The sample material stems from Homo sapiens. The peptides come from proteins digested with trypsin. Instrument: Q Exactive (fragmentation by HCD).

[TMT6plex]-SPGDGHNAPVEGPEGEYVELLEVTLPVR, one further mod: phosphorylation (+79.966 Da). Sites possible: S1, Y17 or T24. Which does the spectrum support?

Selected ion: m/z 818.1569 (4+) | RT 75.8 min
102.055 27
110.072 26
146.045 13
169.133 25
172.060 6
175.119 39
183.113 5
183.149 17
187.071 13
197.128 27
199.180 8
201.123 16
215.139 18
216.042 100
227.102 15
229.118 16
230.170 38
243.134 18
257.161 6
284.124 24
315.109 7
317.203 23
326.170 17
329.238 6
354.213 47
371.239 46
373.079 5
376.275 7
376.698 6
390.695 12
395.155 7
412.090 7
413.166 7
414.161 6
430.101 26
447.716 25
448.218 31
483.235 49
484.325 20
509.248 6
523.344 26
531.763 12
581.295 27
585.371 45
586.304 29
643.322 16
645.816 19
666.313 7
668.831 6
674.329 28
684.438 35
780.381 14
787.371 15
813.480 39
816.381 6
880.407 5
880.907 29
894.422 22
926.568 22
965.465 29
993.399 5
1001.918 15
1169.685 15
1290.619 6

Evidence: y5 at 585.371, y6 at 684.438 and y7 at 813.480. Fits Y17. Does not fit T24. Fits Y17, not S1: b8++ at 483.235, b4 at 586.304 and b8 at 965.465. The site is Y17: [TMT6plex]-SPGDGHNAPVEGPEGEY[Phospho]VELLEVTLPVR.

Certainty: 99%
What each peak is: y1 175.119, y3 371.239, y4 484.325, y5 585.371, y6 684.438, y7 813.480, y8 926.568, b1 317.203, b4 586.304, b5 643.322, b6 780.381, b6++ 390.695, b7 894.422, b7++ 447.716, b8 965.465, b8++ 483.235, b9++ 531.763, b10++ 581.295, b11 1290.619, b11++ 645.816, b12++ 674.329, b14++ 787.371, b16++ 880.407, b17++ 1001.918, y2-NH3 257.161, y3-NH3 354.213, b17-NH3++ 993.399, internal PV-CO 169.133, internal VT-H2O 183.113, internal EG 187.071, internal PV 197.128, internal VT 201.123, internal TL 215.139, internal PE 227.102, internal VE 229.118, internal EL 243.134, internal EGP 284.124, internal PVE 326.170, internal EY[Phospho] 373.079, internal GEY[Phospho]-H2O 412.090, internal EGPE 413.166, internal GEY[Phospho] 430.101, Imm-E 102.055, Imm-H 110.072, Imm-Y(ph) 216.042, cleaved tag 230.170